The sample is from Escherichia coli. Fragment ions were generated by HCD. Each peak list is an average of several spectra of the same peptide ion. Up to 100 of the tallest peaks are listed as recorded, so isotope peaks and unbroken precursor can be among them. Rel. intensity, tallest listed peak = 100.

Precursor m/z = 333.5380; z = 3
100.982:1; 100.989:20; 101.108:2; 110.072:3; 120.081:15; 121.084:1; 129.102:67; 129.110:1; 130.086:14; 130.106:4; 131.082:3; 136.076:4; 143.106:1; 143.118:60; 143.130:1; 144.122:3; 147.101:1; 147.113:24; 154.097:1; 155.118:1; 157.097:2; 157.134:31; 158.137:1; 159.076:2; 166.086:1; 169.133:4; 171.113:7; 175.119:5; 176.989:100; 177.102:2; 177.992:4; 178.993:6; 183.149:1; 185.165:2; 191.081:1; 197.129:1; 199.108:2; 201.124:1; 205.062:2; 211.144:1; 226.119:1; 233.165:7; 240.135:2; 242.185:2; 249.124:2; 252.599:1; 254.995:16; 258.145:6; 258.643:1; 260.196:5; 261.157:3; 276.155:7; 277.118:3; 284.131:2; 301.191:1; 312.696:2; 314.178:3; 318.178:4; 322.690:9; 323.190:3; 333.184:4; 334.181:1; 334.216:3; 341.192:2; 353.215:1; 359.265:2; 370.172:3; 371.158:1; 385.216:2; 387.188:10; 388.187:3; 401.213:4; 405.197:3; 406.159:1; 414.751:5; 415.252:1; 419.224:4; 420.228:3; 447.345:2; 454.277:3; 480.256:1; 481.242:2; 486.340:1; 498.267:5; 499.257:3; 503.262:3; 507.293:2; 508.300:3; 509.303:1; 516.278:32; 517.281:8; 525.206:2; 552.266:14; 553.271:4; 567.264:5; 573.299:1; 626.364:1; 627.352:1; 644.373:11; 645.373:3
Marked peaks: 147.113: y1, 261.157: y2, 131.082: y2²⁺, 318.178: y3, 419.224: y4, 516.278: y5, 258.643: y5²⁺, 644.373: y6, 322.690: y6²⁺, 414.751: y8²⁺, 171.113: b2, 129.102: y1-H2O, 130.086: y1-NH3, 401.213: y4-H2O, 498.267: y5-H2O, 499.257: y5-NH3, 626.364: y6-H2O, 627.352: y6-NH3, 314.178: y6-NH3²⁺, 233.165: b5-H2O²⁺, 143.118: a2, 370.172: internal PTGN, 101.108: immonium K, 130.106: y1-H2O+i, 144.122: a2+i, 323.190: y6²⁺+i, 415.252: y8²⁺+i, 420.228: y4+i, 517.281: y5+i, 645.373: y6+i
Possible sequences:
- GIAIKPTGNK (confidence 99%)
Modified residues: none
Calculated mass: 997.5920 Da
Share of listed intensity explained: 46%
Cleavages seen: 7 of 9
Order not fixed by the main ion series: G1-I2, A3-I4